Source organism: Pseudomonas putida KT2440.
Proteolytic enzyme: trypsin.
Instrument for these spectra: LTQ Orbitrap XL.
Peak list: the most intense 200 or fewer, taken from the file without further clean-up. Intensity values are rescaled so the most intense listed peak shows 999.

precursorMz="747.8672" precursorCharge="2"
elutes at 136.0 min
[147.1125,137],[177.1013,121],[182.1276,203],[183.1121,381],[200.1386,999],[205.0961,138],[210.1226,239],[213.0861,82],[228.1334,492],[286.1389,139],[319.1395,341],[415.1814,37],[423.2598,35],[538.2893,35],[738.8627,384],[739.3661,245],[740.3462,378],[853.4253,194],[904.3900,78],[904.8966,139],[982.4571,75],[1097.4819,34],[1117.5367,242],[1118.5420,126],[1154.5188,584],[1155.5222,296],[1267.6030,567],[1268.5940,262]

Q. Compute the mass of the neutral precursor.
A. By the relation M = (m/z − 1.00728) × 2, M is 1493.720 Da.

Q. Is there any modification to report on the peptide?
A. No reportable modification.

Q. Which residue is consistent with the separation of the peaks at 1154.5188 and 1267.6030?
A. The observed gap, 113.0842, agrees with the residue mass of leucine or isoleucine (L/I), 113.0841.

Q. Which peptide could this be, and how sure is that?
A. QVIGDEISDDYIK (99%)

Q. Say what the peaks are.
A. 147.1125 y1, 200.1386 a2, 210.1226 b2-18, 228.1334 b2, 286.1389 internal-IGD, 415.1814 internal-IGDE, 423.2598 y3, 538.2893 y4, 738.8627 precursor-18^2+, 739.3661 precursor-18^2+ isotope, 740.3462 y6, 853.4253 y7, 1154.5188 y10, 1155.5222 y10 isotope, 1267.6030 y11

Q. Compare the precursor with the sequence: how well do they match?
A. Theoretical m/z 747.8698; mass error -3.4 ppm.